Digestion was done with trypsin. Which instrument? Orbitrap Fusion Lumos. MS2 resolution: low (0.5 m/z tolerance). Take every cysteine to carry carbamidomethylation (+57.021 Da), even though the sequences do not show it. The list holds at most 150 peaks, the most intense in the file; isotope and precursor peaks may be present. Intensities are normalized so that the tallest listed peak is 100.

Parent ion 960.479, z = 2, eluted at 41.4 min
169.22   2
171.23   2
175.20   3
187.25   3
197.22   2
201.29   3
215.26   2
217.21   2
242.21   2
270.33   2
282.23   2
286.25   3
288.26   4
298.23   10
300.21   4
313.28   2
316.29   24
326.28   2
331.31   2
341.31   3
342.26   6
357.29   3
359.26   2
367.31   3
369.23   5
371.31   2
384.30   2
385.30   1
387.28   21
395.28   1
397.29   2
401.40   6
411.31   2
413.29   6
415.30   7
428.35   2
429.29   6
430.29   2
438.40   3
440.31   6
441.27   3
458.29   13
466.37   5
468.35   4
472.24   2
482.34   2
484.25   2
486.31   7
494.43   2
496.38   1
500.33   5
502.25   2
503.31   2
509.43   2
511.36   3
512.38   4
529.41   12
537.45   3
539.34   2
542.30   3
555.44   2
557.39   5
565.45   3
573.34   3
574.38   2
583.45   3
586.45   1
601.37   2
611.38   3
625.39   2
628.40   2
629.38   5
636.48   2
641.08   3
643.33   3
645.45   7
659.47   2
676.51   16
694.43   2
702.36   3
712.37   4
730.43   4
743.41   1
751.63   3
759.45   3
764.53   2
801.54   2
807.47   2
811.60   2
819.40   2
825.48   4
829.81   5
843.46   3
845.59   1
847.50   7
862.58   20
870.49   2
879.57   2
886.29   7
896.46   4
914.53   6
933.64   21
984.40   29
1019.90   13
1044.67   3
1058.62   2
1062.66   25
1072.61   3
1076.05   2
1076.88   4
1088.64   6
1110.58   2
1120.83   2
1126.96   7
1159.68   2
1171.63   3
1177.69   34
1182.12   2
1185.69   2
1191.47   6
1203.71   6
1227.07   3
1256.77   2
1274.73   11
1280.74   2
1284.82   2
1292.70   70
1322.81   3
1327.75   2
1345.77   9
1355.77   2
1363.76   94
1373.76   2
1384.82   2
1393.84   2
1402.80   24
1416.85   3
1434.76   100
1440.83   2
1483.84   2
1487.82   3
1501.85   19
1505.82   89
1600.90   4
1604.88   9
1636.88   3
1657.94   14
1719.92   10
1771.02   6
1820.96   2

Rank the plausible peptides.
VTDVAAADDEAWFQLLR
Confidence in the match: 0.99

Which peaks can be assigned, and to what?
- 175.20: y1
- 201.29: b2
- 270.33: y2-H2O
- 298.23: b3-H2O
- 316.29: b3
- 387.28: a4
- 397.29: b4-H2O
- 401.40: y3
- 415.30: b4
- 458.29: a5
- 468.35: b5-H2O
- 486.31: b5
- 511.36: y4-H2O
- 512.38: y4-NH3
- 529.41: y4
- 539.34: b6-H2O
- 557.39: b6
- 676.51: y5
- 743.41: b8
- 862.58: y6
- 933.64: y7
- 1044.67: y8-H2O
- 1062.66: y8
- 1177.69: y9
- 1274.73: y10-H2O
- 1292.70: y10
- 1345.77: y11-H2O
- 1363.76: y11
- 1416.85: y12-H2O
- 1434.76: y12
- 1487.82: y13-H2O
- 1501.85: b14-H2O
- 1505.82: y13
- 1604.88: y14
- 1719.92: y15
- 1820.96: y16

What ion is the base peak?
The peak at m/z 1434.76 is the ion y12, which here means the last 12 residues (AADDEAWFQLLR), charge 1+.